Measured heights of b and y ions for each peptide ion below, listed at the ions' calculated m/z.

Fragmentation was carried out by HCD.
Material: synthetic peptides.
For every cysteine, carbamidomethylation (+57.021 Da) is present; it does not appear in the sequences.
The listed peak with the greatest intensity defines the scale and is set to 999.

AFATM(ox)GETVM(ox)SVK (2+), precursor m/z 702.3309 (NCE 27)
147.113 190 y1
219.113 859 b2
246.181 50 y2
290.150 380 b3
333.213 200 y3
391.198 210 b4
480.249 230 y4
507.236 350 y9^2
538.233 100 b5
557.760 789 y10^2
579.317 130 y5
593.278 420 y11^2
595.254 20 b6
666.812 130 y12^2
680.365 330 y6
724.297 40 b7
809.407 130 y7
825.345 20 b8
866.429 999 y8
924.413 30 b9
1013.464 440 y9
1071.448 20 b10
1114.512 320 y10
1185.549 270 y11

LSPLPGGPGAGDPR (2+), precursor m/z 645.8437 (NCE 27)
201.123 30 b2
272.172 999 y2
298.176 140 b3
411.260 100 b4
440.717 410 y10^2
545.786 250 y12^2
589.302 50 y13^2
622.356 20 b7
669.331 30 y7
726.353 20 y8
783.374 40 y9
880.427 659 y10
993.511 20 y11
1019.516 60 b12
1090.564 30 y12

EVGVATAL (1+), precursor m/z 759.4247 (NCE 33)
132.102 50 y1
203.139 410 y2
229.118 350 b2
286.140 999 b3
304.187 160 y3
375.224 130 y4
385.208 440 b4
456.245 220 b5
531.314 30 y6
557.293 120 b6
628.330 70 b7

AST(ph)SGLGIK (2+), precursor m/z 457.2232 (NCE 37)
147.113 709 y1
159.076 290 b2
244.166 120 y5^2
260.197 200 y2
287.682 20 y6^2
317.218 569 y3
340.090 20 b3
430.302 260 y4
487.324 629 y5
574.356 999 y6

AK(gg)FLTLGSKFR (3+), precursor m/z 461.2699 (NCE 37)
175.119 160 y1
269.161 30 y4^2
297.672 90 y5^2
314.182 40 b2
322.187 160 y2
354.214 120 y6^2
404.737 90 y7^2
450.282 90 y3
534.814 80 y9^2
537.314 200 y4
594.336 999 y5
675.382 40 b5
707.420 370 y6
808.468 609 y7
921.552 140 y8
1068.620 90 y9

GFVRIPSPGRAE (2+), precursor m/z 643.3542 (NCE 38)
148.060 140 y1
205.097 270 b2
219.098 110 y2
304.166 130 b3
335.705 10 b6^2
357.182 30 y7^2
375.199 20 y3
432.220 10 y4
460.267 400 b4
491.775 50 y9^2
529.273 120 y5
534.309 330 b10^2
541.309 50 y10^2
569.828 50 b11^2
573.351 130 b5
614.844 10 y11^2
616.305 70 y6
670.404 20 b6
713.358 999 y7
757.436 260 b7
826.442 250 y8
911.510 70 b9

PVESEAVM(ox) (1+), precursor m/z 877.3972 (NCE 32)
166.053 320 y1
197.128 450 b2
265.122 220 y2
326.171 879 b3
336.159 60 y3
413.203 320 b4
542.246 539 b5
613.283 999 b6
712.351 150 b7

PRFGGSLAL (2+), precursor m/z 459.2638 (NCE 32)
132.102 609 y1
203.139 410 y2
254.161 70 b2
301.656 70 b6^2
358.198 50 b7^2
458.251 20 b4
515.273 60 b5
602.305 769 b6
715.389 999 b7
786.426 569 b8
820.468 10 y8

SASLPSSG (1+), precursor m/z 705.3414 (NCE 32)
159.076 60 b2
163.071 20 y2
246.108 210 b3
250.103 80 y3
347.156 999 y4
359.193 20 b4
460.240 50 y5

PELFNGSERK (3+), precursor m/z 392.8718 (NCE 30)
147.113 240 y1
152.111 70 y2^2
227.103 999 b2
260.148 150 y4^2
288.659 180 y5^2
303.214 260 y2
340.187 919 b3
345.680 130 y6^2
419.214 230 y7^2
432.257 370 y3
475.756 160 y8^2
487.255 220 b4
519.289 430 y4
540.278 160 y9^2
576.310 909 y5
690.353 649 y6
837.421 390 y7

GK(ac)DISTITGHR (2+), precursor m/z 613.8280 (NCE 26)
175.119 140 y1
228.134 519 b2
312.178 30 y2
343.161 889 b3
369.199 240 y3
442.751 20 y8^2
456.245 140 b4
470.247 430 y4
500.265 210 y9^2
583.331 230 y5
585.317 40 y10^2
684.379 340 y6
757.409 20 b7
771.411 999 y7
884.495 310 y8
999.522 839 y9

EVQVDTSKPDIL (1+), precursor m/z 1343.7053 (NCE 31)
357.177 999 b3
456.245 190 b4
457.266 250 y4
571.272 180 b5
585.361 210 y5
672.320 260 b6
759.352 190 b7
773.440 210 y7
888.467 280 y8
1099.527 450 b10
1212.611 270 b11

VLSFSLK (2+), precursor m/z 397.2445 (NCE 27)
147.113 60 y1
213.160 180 b2
260.197 80 y2
300.192 10 b3
347.229 130 y3
347.710 10 y6^2
494.297 60 y4
581.329 999 y5
694.413 330 y6

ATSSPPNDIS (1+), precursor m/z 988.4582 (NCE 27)
444.209 20 b5
545.257 30 y5
642.309 999 y6
655.305 10 b7
729.341 80 y7
770.332 40 b8
816.373 10 y8
883.416 100 b9